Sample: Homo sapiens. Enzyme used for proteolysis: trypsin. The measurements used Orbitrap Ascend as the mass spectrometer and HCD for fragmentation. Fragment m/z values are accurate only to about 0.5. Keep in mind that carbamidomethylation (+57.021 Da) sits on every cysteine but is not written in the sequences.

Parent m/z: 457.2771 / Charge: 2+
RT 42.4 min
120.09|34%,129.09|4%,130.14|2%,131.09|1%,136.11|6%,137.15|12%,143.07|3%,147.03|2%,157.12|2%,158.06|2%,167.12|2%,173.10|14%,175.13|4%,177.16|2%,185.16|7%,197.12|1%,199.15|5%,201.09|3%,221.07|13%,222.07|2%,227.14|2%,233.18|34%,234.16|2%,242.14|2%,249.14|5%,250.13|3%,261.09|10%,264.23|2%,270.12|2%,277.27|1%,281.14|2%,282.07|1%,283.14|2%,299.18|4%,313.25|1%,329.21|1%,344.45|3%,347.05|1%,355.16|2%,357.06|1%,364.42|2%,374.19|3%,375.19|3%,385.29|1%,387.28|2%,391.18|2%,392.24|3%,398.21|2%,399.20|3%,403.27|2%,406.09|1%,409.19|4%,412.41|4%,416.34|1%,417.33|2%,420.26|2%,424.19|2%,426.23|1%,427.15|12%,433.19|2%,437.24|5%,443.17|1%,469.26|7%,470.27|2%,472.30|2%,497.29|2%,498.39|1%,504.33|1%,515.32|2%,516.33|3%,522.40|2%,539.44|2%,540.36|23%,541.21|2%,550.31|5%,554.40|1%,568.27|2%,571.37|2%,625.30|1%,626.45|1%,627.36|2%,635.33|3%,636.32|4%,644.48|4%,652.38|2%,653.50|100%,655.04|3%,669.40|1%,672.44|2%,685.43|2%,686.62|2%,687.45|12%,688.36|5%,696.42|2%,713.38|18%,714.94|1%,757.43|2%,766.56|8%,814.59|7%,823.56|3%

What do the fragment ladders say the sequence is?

The precursor at m/z 457.2771 with charge 2+ has a neutral mass of 912.540 Da.

y series, read from the C-terminus, beginning at water plus a proton (19.018):
y 185.16: +166.14 = a gap that this step does not resolve
y 299.18: +114.02 = N
y 427.15: +127.97 = K/Q
y 540.36: +113.21 = L/I
y 653.50: +113.14 = L/I
y 766.56: +113.06 = L/I
Beyond the last y ion, up to the whole peptide (MH+): 146.99 = F

b ladder from the N-terminus, baseline proton = 1.007:
b2 261.09: +260.08 = a gap that fits E + M, or F + L/I, or L/I + M(+15.99), or P + Y (order open)
b3 374.19: +113.10 = L/I

These steps get as far as FLLL(K/Q)N{166.14}, leaving the gaps open. I and L are not distinguished.

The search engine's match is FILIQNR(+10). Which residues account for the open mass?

Gap 166.14 -> R(+10) (166.109)
Its calculated mass is 912.542 Da, and the precursor gives 912.540.

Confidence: 0.99
Fragment matches: 185.16 is y1; 299.18 is y2; 427.15 is y3; 540.36 is y4; 653.50 is y5; 766.56 is y6; 261.09 is b2; 374.19 is b3; 167.12 is y1-H2O; 469.26 is b4-H2O; 233.18 is a2; 470.27 is b4-H2O 13C; 541.21 is y4 13C